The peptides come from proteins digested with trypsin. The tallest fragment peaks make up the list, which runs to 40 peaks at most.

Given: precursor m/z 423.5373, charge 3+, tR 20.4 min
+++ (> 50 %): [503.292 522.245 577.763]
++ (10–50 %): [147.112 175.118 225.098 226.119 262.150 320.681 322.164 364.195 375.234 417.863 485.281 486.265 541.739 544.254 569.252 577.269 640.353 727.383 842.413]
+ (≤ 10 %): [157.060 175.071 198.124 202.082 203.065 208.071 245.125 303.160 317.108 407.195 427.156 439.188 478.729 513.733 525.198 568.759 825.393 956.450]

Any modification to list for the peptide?
Nope.

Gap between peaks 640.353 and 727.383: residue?
Gap of 87.030 observed, consistent with residue mass 87.032 for serine (S).

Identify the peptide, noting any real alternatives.
#1 PQSNDSHQLSR [99%]

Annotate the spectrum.
| m/z | ion |
|---|---|
| 175.12 | y1 |
| 262.15 | y2 |
| 375.23 | y3 |
| 503.29 | y4 |
| 640.35 | y5 |
| 320.68 | y5^2 |
| 727.38 | y6 |
| 364.20 | y6^2 |
| 842.41 | y7 |
| 956.45 | y8 |
| 478.73 | y8^2 |
| 522.25 | y9^2 |
| 226.12 | b2 |
| 245.13 | y2-NH3 |
| 485.28 | y4-H2O |
| 486.27 | y4-NH3 |
| 513.73 | y9-NH3^2 |
| 577.27 | y10-H2O^2 |
| 577.76 | y10-NH3^2 |
| 525.20 | b5-NH3 |
| 198.12 | a2 |
| 417.86 | precursor-NH3^3 |
| 175.07 | internal DS-CO |
| 202.08 | internal SN |
| 203.07 | internal DS |
| 225.10 | internal SH |
| 317.11 | internal SND |